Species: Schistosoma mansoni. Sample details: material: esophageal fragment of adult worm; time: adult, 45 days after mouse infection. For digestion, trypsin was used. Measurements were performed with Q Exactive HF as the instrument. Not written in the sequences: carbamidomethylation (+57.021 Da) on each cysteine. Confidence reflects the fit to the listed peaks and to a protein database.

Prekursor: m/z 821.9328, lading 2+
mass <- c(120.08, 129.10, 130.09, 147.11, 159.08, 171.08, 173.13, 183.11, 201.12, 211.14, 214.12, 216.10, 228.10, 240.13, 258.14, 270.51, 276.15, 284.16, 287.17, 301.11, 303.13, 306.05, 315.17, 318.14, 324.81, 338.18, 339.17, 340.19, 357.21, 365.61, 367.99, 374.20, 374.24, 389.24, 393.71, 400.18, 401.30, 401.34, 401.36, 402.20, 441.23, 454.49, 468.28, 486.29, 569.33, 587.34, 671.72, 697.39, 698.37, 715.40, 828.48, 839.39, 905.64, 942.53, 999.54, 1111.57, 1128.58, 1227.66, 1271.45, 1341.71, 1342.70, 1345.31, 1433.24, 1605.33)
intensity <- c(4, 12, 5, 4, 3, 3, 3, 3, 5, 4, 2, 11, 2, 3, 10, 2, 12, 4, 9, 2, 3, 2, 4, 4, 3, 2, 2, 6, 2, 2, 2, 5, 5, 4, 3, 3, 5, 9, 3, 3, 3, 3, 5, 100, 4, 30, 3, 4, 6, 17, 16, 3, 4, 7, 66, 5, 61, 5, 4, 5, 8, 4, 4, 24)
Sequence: ISTGGVEGNIQTPLEK
Confidence in the match: near certain
Next best: none found
Modified residues: none | Calculated mass: 1641.8574 Da | Mass error: -3.8 ppm | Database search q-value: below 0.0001 | From protein: Putative rhoptry associated membrane antigen (A0A3Q0KHA7) | Protein positions: 335-350 | Order not fixed by the main ion series: I1-S2
Peak annotations: {"y1-H2O": 129.10, "y1-NH3": 130.09, "y1": 147.11, "int(TG)": 159.08, "a2": 173.13, "b2-H2O": 183.11, "b2": 201.12, "int(PL)": 211.14, "int(GGV)": 214.12, "int(TGG)": 216.10, "y2-H2O": 258.14, "y2": 276.15, "b3-H2O": 284.16, "int(EGN)": 301.11, "int(STGG)": 303.13, "int(TGGV)": 315.17, "int(PLE)": 340.19, "y3": 389.24, "int(VEGN)": 400.18, "int(TPLE)": 441.23, "y4-H2O": 468.28, "y4": 486.29, "y5-H2O": 569.33, "y5": 587.34, "y6-H2O": 697.39, "y6-NH3": 698.37, "y6": 715.40, "y7": 828.48, "y8": 942.53, "y9": 999.54, "y10-NH3": 1111.57, "y10": 1128.58, "y11": 1227.66, "y13": 1341.71}